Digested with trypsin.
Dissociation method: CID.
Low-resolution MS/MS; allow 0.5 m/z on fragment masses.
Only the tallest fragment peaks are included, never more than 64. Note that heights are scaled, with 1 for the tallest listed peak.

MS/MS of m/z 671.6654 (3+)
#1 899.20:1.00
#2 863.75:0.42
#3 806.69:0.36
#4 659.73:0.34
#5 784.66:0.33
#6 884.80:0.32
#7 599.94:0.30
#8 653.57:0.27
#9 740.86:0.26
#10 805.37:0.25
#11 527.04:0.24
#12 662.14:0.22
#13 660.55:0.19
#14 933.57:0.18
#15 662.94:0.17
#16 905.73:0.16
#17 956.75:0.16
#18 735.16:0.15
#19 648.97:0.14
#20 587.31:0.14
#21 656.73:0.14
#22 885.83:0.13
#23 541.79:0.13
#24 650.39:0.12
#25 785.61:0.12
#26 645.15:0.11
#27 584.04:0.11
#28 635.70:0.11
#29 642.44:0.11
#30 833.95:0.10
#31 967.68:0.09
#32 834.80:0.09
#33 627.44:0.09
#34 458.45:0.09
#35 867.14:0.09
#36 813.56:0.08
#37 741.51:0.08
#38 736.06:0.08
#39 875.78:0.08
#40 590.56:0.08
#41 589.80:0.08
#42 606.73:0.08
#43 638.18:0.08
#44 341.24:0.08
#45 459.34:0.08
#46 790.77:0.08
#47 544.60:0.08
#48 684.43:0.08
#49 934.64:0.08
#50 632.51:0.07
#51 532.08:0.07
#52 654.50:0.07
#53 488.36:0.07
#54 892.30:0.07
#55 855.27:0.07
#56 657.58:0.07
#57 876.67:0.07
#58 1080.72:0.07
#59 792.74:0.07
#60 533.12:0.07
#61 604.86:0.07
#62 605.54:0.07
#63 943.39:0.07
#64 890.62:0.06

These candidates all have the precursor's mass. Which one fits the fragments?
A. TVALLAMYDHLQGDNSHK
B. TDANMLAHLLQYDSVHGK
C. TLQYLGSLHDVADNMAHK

TDANMLAHLLQYDSVHGK (B). b and y ion matches: 6 for A, 17 for B and 5 for C.

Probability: 99%
Fragment ions: y3 341.24, y6 642.44, y7 805.37, y8 933.57, y11^2+ 648.97, y12^2+ 684.43, y13^2+ 740.86, y14^2+ 806.69, y15^2+ 863.75, y16^2+ 899.20, y16^3+ 599.94, y17^2+ 956.75, y17^3+ 638.18, b10 1080.72, b11^2+ 604.86, b16^2+ 905.73, y8 iso1 934.64